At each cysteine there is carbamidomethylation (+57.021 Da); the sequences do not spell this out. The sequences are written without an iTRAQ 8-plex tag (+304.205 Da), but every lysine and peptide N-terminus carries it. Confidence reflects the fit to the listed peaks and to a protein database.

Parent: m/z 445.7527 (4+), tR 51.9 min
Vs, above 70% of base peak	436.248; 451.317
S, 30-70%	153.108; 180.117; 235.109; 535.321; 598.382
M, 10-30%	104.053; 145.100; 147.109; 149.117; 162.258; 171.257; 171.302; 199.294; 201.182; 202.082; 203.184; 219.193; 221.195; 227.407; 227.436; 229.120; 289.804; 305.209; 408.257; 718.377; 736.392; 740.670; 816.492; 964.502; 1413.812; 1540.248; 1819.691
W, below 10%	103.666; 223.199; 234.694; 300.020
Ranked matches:
* MVSNLDFAFK: 99%
Mods: only the fixed ones
Elemental formula: C68[13C]14H130N18[15N]2O21S
Monoisotopic mass: 1778.9851 Da
Mass error: -1.9 ppm
Matched intensity: 41%
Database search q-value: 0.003
Ion assignments: 104.053: imm M | 305.209: intact tag | 408.257: a1+ | 436.248: b1+ | 451.317: y1+ | 535.321: b2+ | 598.382: y2+ | 718.377: b4-H2O+ | 736.392: b4+ | 816.492: y4+ | 964.502: b6+

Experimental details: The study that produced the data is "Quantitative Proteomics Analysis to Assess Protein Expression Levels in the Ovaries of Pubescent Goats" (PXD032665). This sample is of Capra hircus origin. Recorded for this sample: strain: Anhui white goat; material: ovary; itraq mix: prepubertal and pubertal ovaries. Cleaved with trypsin. The instrument in this experiment was Q Exactive HF.